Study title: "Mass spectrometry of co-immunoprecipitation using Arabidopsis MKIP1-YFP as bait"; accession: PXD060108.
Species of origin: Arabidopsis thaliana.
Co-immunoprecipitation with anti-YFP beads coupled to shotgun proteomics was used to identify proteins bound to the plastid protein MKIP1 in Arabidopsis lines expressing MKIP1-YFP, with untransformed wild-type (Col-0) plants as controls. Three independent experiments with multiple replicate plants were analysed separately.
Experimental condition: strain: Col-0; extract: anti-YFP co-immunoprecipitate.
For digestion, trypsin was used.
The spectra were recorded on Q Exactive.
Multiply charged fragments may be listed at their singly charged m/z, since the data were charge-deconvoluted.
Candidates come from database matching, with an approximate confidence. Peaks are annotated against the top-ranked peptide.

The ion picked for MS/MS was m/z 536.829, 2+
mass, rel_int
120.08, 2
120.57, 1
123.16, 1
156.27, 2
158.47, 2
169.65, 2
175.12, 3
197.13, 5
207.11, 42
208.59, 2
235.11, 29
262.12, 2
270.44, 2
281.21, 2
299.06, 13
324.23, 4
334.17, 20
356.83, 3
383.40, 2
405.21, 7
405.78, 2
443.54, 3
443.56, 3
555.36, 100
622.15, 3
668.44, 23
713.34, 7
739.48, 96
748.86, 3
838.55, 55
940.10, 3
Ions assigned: y1 (175.12) | y5 (555.36) | y6 (668.44) | y7 (739.48) | y8 (838.55) | b2 (235.11) | b3 (334.17) | b4 (405.21) | a2 (207.11) | internal PV (197.13) | immonium F (120.08)
First choice: SFVALPVIAR (confident, 99%)
PTMs: none
Bond coverage: 5 of 9
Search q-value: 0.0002
Precursor neutral mass: 1071.643 Da
Residues whose order the peaks leave open: S1-F2, P6-A9